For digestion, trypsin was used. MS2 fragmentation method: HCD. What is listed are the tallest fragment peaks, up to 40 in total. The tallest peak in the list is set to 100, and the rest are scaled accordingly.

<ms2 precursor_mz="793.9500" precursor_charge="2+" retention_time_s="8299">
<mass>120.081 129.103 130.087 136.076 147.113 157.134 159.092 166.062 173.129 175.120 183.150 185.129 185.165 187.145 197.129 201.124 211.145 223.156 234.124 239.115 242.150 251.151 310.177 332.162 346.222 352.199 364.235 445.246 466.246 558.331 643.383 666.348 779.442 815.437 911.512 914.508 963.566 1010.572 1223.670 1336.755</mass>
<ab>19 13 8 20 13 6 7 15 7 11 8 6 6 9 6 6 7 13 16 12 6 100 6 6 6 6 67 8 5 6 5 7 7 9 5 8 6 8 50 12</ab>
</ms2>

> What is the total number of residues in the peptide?
Number of residues: 13.

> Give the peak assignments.
147.113 [y1 +K], 310.177 [y2 +Y], 666.348 [y5 +QEV], 1223.670 [y10], 1336.755 [y11 +L], 251.151 [b2 +LH], 364.235 [b3 +L], 129.103 [y1-18], 130.087 [y1-17], 346.222 [b3-18], 223.156 [a2], 157.134 [int AL-28], 183.150 [int LP-28], 185.129 [int AL], 211.145 [int LP], 242.150 [int LQ], 332.162 [int PYA], 445.246 [int LPYA], 558.331 [int PYALL], 136.076 [imm. Y]

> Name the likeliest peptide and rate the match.
LHLPYALLQEVYK - 99%

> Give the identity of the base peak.
m/z 251.151 is labelled b2, which refers to the first 2 residues (LH), charge 1+.

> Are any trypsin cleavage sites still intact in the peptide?
No site was missed.

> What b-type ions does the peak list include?
b2 and b3.